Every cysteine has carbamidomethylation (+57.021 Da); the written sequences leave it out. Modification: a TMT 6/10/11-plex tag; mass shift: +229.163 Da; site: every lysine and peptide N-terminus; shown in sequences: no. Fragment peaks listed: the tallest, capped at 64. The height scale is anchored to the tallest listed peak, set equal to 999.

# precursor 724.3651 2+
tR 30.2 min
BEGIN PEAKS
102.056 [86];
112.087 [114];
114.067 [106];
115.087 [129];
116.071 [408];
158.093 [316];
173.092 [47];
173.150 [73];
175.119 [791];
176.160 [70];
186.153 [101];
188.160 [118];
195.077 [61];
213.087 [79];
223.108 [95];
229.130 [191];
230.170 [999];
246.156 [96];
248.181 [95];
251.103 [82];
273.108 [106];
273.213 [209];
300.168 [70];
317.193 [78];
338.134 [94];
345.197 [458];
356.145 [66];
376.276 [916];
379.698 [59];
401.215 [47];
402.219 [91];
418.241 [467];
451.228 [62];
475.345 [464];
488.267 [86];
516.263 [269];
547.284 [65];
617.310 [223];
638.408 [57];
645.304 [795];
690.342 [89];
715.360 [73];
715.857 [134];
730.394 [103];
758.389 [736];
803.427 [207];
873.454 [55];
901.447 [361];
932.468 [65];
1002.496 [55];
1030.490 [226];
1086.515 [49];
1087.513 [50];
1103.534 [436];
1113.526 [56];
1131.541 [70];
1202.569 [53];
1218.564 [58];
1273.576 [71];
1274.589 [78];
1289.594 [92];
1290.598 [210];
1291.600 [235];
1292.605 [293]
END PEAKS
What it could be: {"DGNELE(+14.02)ETAAR": "high"}
Modified residues: methylation on E6
Elemental formula: C56[13C]4H99N16[15N]O24
Bonds covered: 10 of 10
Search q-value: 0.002
Protein match: Titin (Ttn, A2ASS6)
Residues: 26533-26543
Order taken from the database: none
Annotation: tag ion (230.17) | b4+ (645.30) | y1+ (175.12) | b5+ (758.39) | y4+ (418.24) | b1+ (345.20) | y10+ (1103.53) | b6+ (901.45) | y1-NH3+ (158.09) | b3+ (516.26) | b7+ (1030.49) | a4+ (617.31) | y7+ (803.43) | y2-NH3+ (229.13) | parent-NH3++ (715.86) | immonium R-NH3 (112.09) | int. E(+14.02)E (273.11) | a5+ (730.39) | y2+ (246.16) | b2+ (402.22) | y6+ (690.34) | immonium E (102.06) | a3+ (488.27) | y3+ (317.19) | parent-H2O++ (715.36) | b8+ (1131.54) | y3-NH3+ (300.17) | y5+ (547.28) | y8+ (932.47) | b8-H2O+ (1113.53) | a7+ (1002.50) | a6+ (873.45) | b9+ (1202.57) | y10-NH3+ M+1 (1087.51) | y10-NH3+ (1086.52) | y4-NH3+ (401.22) | int. TA (173.09)

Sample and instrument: The biological material was derived from Mus musculus. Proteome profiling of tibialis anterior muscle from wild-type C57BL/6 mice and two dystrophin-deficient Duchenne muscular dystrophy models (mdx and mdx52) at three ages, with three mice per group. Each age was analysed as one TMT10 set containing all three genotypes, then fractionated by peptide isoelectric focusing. Sample details: strain: C57BL/6 background; material: tibialis anterior muscle; health: mixed: healthy and Duchenne muscular dystrophy models; multiplexed genotypes: wild type, mdx, mdx52 (3 mice each); fraction: IEF fraction 18. Peptides were produced with trypsin as the protease. The instrument was Q Exactive, and the fragmentation method was HCD.